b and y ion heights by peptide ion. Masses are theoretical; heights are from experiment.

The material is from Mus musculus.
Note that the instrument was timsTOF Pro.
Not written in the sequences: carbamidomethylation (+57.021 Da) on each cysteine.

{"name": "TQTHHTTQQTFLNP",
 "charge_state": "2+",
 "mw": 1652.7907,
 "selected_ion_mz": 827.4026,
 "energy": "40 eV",
 "m_z": [468.220, 706.327, 1063.492, 935.433, 605.279, 591.314, 847.431, 490.266, 807.374],
 "abundance": [100, 90, 90, 77, 55, 51, 49, 28, 15],
 "annotation": ["b4", "b6", "b9", "b8", "b5", "y5", "y7", "y4", "b7"]}

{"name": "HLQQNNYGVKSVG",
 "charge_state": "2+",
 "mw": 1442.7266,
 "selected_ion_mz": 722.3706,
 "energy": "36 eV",
 "m_z": [379.209, 621.310, 709.388, 546.325, 735.353, 955.438, 898.417, 390.235, 1054.506],
 "abundance": [100, 96, 86, 84, 69, 69, 58, 30, 13],
 "annotation": ["b3", "b5", "y7", "y6", "b6", "b8", "b7", "y4", "b9"]}

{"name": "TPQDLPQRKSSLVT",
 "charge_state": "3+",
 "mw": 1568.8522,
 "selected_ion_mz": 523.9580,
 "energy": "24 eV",
 "m_z": [686.383, 622.354, 725.904, 734.910, 676.370, 508.298, 619.828, 442.193, 652.330, 936.490, 634.377, 555.277, 1015.589],
 "abundance": [100, 84, 74, 68, 59, 52, 50, 43, 32, 29, 25, 23, 14],
 "annotation": ["y12 2+", "y11 2+", "b13 2+", "y13 2+", "b12 2+", "y9 2+", "b11 2+", "b4", "b6", "b8", "y6", "b5", "y9"]}

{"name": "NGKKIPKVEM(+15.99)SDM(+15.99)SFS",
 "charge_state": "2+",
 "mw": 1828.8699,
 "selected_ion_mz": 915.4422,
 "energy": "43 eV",
 "m_z": [541.346, 428.262, 300.167, 689.245, 865.562, 340.150, 487.186, 602.213, 965.323, 766.493, 638.398, 1064.391, 994.604, 836.280],
 "abundance": [100, 35, 26, 21, 21, 14, 14, 12, 12, 11, 10, 8, 7, 6],
 "annotation": ["b5", "b4", "b3", "y6", "b8", "y3", "y4", "y5", "y8", "b7", "b6", "y9", "b9", "y7"]}

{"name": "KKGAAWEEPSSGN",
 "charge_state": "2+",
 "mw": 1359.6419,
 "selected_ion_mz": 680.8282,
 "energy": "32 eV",
 "m_z": [900.457, 461.199, 771.415, 590.242, 364.146, 642.372, 719.284, 456.293, 385.256, 1104.459, 1084.542, 905.364, 314.219, 997.510],
 "abundance": [100, 67, 37, 32, 31, 30, 26, 24, 17, 14, 13, 11, 11, 4],
 "annotation": ["b8", "y5", "b7", "y6", "y4", "b6", "y7", "b5", "b4", "y11", "b10", "y8", "b3", "b9"]}

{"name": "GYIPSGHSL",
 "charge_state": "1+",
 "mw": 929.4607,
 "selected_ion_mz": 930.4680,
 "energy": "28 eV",
 "m_z": [597.299, 356.193, 500.246, 710.383, 799.373, 712.341],
 "abundance": [100, 59, 55, 41, 33, 28],
 "annotation": ["y6", "y3", "y5", "y7", "b8", "b7"]}

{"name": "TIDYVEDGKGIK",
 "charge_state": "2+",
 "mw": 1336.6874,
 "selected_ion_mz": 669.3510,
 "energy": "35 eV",
 "m_z": [845.473, 330.166, 617.362, 445.313, 493.229, 502.335, 746.404, 1008.536, 592.298, 721.340, 1078.505, 317.218],
 "abundance": [100, 50, 41, 35, 29, 28, 24, 23, 22, 19, 19, 17],
 "annotation": ["y8", "b3", "y6", "y4", "b4", "y5", "y7", "y9", "b5", "b6", "b10", "y3"]}

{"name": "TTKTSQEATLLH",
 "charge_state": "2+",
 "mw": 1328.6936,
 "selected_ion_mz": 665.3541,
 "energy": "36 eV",
 "m_z": [382.245, 999.511, 898.463, 683.372, 776.378, 483.293],
 "abundance": [100, 90, 84, 58, 55, 19],
 "annotation": ["y3", "y9", "y8", "y6", "b7", "y4"]}

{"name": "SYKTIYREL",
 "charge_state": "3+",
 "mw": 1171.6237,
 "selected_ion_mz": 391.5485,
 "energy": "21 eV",
 "m_z": [580.309, 543.303, 461.771, 480.245, 794.441, 521.272, 456.751, 378.700, 693.393, 379.198, 912.494, 922.536, 593.329, 417.246],
 "abundance": [100, 37, 33, 30, 26, 21, 20, 14, 13, 12, 11, 9, 9, 2],
 "annotation": ["y4", "y8 2+", "y7 2+", "b4", "y6", "b8 2+", "b7 2+", "b6 2+", "y5", "b3", "b7", "y7", "b5", "y3"]}

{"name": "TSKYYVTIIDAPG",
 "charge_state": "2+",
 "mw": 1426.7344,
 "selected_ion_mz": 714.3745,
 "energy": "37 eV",
 "m_z": [643.309, 480.245, 359.156, 956.509, 1069.593, 843.425, 742.377, 686.372, 472.240],
 "abundance": [100, 91, 85, 85, 76, 66, 60, 56, 35],
 "annotation": ["b5", "b4", "y4", "b8", "b9", "b7", "b6", "y7", "y5"]}

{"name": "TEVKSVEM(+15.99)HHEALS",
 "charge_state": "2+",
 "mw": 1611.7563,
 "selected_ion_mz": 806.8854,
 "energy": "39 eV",
 "m_z": [330.166, 458.261, 773.404, 840.367, 969.409, 644.361, 920.439, 545.293, 693.331, 556.273, 1057.498],
 "abundance": [100, 82, 77, 77, 77, 59, 59, 56, 55, 33, 15],
 "annotation": ["b3", "b4", "b7", "y7", "y8", "b6", "b8", "b5", "y6", "y5", "b9"]}

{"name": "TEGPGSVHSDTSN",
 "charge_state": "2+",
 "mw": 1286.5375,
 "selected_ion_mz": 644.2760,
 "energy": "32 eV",
 "m_z": [529.225, 759.327, 660.258, 1000.433, 442.193, 523.199, 628.294, 1068.459, 1057.454, 846.359, 967.412, 852.385, 765.353, 903.380],
 "abundance": [100, 91, 87, 87, 80, 80, 77, 70, 63, 47, 47, 34, 16, 13],
 "annotation": ["b6", "y7", "y6", "y10", "b5", "y5", "b7", "b11", "y11", "y8", "b10", "b9", "b8", "y9"]}